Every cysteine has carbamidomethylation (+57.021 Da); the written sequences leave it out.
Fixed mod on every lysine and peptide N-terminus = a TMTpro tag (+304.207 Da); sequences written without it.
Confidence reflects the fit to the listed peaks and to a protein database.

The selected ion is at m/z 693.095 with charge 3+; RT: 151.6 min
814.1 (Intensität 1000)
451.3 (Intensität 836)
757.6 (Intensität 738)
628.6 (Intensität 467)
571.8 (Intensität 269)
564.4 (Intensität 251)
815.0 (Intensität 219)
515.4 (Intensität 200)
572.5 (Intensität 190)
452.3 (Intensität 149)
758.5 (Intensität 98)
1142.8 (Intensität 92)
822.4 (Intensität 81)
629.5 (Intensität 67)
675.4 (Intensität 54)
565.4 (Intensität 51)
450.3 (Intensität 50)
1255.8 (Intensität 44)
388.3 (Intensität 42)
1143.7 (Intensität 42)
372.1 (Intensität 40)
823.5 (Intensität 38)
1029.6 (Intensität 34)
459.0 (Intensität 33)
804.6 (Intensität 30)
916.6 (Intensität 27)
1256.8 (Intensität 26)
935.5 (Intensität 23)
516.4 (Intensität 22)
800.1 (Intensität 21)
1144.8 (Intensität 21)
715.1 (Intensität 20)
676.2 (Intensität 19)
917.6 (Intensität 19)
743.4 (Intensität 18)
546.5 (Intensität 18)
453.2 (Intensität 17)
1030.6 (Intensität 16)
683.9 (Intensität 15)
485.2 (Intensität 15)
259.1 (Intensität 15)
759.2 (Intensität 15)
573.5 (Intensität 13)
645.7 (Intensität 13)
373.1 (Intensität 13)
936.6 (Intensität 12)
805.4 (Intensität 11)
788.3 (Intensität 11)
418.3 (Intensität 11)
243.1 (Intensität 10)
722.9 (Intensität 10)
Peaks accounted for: 418.3 b(1), 451.3 y(1), 452.3 y(1) M+1, 459.0 b(6)(2+), 515.4 b(7)(2+), 564.4 y(2), 565.4 y(2) M+1, 571.8 b(8)(2+), 628.6 b(9)(2+), 757.6 b(11)(2+), 804.6 y(4)-18, 805.4 y(4)-18 M+1, 814.1 b(12)(2+), 822.4 y(4), 823.5 y(4) M+1, 916.6 b(6), 935.5 y(5), 936.6 y(5) M+1, 1029.6 b(7), 1030.6 b(7) M+1, 1142.8 b(8), 1255.8 b(9), 1256.8 b(9) M+1
Proposed peptide: LAGELQLLLEEIK
How sure: 0.99
Matched intensity: 80%
Backbone bonds with an ion: 7 of 12
From protein: Centromere protein F (CENPF, P49454)
Position in protein: 2646-2658
Residues the ladder does not order: A2-Q6

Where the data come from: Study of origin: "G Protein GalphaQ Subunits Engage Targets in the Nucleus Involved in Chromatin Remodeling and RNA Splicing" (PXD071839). Organism: Homo sapiens. Proteins were cut into peptides with trypsin. The instrument in this experiment was Orbitrap Fusion; ions were fragmented by CID. Expect fragment mass errors of up to 0.5 m/z.